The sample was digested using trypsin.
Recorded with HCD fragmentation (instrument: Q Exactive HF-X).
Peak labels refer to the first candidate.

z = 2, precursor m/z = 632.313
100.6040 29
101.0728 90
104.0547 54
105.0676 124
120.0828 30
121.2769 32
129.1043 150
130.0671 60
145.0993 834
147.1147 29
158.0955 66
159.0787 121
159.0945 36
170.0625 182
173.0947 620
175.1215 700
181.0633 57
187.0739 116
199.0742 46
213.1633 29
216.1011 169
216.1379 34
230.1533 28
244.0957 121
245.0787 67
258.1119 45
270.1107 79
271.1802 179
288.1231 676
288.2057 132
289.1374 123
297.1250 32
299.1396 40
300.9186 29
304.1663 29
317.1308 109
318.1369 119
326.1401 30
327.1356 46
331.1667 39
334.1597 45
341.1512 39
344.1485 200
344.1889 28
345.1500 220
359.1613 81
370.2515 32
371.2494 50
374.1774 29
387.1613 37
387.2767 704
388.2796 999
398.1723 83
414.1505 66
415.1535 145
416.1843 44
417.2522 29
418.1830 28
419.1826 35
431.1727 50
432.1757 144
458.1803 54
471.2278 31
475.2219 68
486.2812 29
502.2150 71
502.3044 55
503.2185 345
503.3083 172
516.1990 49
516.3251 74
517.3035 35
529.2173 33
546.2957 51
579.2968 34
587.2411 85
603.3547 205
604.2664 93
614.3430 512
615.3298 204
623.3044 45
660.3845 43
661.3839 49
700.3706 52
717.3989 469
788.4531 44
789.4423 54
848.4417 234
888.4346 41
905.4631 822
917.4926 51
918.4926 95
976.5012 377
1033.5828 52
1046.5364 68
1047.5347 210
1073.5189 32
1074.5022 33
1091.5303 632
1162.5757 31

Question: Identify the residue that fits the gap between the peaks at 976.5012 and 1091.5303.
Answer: They sit 115.0291 apart, and that matches aspartate (D) (residue mass 115.0269).

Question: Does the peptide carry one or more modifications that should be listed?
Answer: None.

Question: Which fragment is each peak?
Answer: immonium M = 104.0547 | a(2) = 145.0993 | y(1)-NH3 = 158.0955 | internal AD-CO = 159.0787 | b(2) = 173.0947 | y(1) = 175.1215 | internal AD = 187.0739 | internal VI = 213.1633 | internal DAG = 244.0957 | internal ADA = 258.1119 | b(3)-H2O = 270.1107 | y(2)-NH3 = 271.1802 | b(3) = 288.1231 | y(2) = 288.2057 | a(4) = 331.1667 | b(4)-H2O = 341.1512 | b(4) = 359.1613 | y(3)-NH3 = 370.2515 | y(3) = 387.2767 | b(5)-H2O = 398.1723 | b(5) = 416.1843 | y(4) = 516.3251 | b(6)-H2O = 529.2173 | y(5) = 603.3547 | parent-H2O++ = 623.3044 | y(6)-NH3 = 700.3706 | y(6) = 717.3989 | y(7) = 848.4417 | y(8)-NH3 = 888.4346 | y(8) = 905.4631 | y(9) = 976.5012 | y(10)-H2O = 1073.5189 | y(10)-NH3 = 1074.5022 | y(10) = 1091.5303 | y(11) = 1162.5757

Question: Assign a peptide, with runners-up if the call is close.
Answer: TADAGMNSEVIR
How sure: 99%